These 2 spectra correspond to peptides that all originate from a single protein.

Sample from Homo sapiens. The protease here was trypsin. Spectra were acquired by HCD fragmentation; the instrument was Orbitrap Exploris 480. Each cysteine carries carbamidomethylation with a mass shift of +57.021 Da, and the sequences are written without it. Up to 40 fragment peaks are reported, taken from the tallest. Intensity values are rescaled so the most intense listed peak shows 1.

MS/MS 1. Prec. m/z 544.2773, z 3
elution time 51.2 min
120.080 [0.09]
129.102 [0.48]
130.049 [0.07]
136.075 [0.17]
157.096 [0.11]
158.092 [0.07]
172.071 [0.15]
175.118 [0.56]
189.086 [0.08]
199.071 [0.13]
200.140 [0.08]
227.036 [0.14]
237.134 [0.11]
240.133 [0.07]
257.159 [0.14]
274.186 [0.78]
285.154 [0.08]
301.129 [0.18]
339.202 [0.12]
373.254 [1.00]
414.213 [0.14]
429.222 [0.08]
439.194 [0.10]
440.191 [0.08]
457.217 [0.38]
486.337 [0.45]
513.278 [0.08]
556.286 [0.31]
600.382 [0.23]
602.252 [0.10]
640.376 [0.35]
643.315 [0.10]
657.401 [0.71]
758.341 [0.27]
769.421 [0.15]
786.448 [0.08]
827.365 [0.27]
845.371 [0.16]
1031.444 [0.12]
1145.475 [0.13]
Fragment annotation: y1 +R (175.118), y2 +V (274.186), y3 +V (373.254), y4 +L (486.337), y5 +N (600.382), y6 +G (657.401), y7 +E (786.448), b1 +(+43.01)-L (157.096), b3 +YH (457.217), b4 +V (556.286), b5 +S (643.315), b6 +D (758.341), b7 +S (845.371), b9 +EG (1031.444), b10 +N (1145.475), y1-17 (158.092), y2-17 (257.159), y6-17 (640.376), y7-17 (769.421), b7-18 (827.365), a1 (129.102), a3 (429.222), internal GN (172.071), internal HV (237.134), internal GNL (285.154), internal YH (301.129), internal HVSD (439.194), immonium Y (136.075)
Top candidate: (+43.01)-LYHVSDSEGNLVVR
Est. probability: 0.90
Not ruled out: none

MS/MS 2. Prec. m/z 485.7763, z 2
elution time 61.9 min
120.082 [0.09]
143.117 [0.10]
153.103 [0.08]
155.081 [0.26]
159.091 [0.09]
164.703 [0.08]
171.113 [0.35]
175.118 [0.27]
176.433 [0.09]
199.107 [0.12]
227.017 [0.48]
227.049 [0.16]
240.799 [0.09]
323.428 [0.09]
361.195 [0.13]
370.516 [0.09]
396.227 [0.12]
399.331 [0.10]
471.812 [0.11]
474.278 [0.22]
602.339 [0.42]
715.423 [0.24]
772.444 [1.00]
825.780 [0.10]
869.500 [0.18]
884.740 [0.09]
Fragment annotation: y1 +R (175.118), y2 +W (361.195), y3 +I (474.278), y4 +Q (602.339), y5 +L (715.423), y6 +G (772.444), y7 +P (869.500), b2 +TP (199.107), a2 (171.113), internal PG (155.081), immonium W (159.091)
Top candidate: TPGLQIWR
Est. probability: 0.99
Not ruled out: none

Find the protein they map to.
Villin-1 (VIL1, P09327).

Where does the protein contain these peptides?
TPGLQIWR (16-23), LYHVSDSEGNLVVR (255-268).

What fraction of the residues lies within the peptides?
Covered residues: 22/827 (3%).